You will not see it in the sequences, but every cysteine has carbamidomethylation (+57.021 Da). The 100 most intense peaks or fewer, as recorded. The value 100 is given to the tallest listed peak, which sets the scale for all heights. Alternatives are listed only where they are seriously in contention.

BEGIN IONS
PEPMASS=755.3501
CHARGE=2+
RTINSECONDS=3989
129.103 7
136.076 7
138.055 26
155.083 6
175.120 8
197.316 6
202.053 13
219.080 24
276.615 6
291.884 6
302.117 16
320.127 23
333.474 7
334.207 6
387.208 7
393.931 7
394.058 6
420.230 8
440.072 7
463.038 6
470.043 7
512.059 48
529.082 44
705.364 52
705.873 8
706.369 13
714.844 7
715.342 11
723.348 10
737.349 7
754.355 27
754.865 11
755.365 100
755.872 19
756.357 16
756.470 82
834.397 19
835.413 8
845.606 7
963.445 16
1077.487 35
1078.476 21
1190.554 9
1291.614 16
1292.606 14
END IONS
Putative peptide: AM(+15.99)TLNEEPSTCLK, 99%
Precursor mass error: +0.4 ppm
Matched intensity: 33%
Cleavages seen: 7 of 12
Protein's organism: Saccharomyces cerevisiae
Measured neutral mass: 1508.686 Da
Order not shown by the fragments: A1-M2, P8-T10, C11-K13
Identified fragments:
705.364 y6
1077.487 y9
219.080 b2
320.127 b3
834.397 y7
1291.614 y11
963.445 y8
302.117 b3-H2O
1292.606 y11 isotope
706.369 y6 isotope
723.348 precursor-CH4SO(2+)
1190.554 y10
420.230 y3
129.103 y1-H2O
155.083 b2-CH4SO

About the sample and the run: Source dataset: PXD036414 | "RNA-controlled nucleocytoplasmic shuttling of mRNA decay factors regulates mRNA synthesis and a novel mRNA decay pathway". The sample under study is from Saccharomyces cerevisiae. Conditions of this sample: treatment: anti-FLAG pull-down (bait Xrn1-FLAG); extract: SDS-PAGE in-gel tryptic digest. enzyme=trypsin. The instrument in this experiment was Q Exactive; ions were fragmented by HCD.